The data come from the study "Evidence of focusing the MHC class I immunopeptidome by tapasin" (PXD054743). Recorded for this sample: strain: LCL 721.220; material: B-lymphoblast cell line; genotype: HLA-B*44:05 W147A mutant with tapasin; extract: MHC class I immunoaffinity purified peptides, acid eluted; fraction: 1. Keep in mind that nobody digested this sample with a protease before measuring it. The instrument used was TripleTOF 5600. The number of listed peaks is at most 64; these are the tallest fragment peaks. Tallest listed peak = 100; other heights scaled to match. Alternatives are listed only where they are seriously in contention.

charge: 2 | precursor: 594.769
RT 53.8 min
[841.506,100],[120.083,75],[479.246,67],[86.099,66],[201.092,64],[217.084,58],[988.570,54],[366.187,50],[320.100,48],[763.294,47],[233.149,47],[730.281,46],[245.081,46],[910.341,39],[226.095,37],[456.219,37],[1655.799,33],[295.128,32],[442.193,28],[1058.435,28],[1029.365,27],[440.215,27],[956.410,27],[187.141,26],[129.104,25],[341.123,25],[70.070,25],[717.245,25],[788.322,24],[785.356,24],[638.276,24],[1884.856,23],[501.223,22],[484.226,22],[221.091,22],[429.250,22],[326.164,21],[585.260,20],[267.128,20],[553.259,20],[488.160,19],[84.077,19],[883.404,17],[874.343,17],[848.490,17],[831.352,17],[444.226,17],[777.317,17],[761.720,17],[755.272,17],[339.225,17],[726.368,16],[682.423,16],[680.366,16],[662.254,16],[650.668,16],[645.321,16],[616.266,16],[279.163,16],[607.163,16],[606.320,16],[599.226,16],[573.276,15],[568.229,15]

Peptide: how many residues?
Residues: 9.

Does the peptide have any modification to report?
Yep: oxidation on M6.

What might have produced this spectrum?
DENEKM[+15.9949]FFL (fairly confident)

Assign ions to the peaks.
| m/z | ion |
|---|---|
| 573.28 | y4 |
| 245.08 | b2 |
| 488.16 | b4 |
| 616.27 | b5 |
| 763.29 | b6 |
| 599.23 | b5-NH3 |
| 217.08 | a2 |
| 86.10 | Imm-L/I |
| 120.08 | Imm-F |

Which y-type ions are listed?
y4.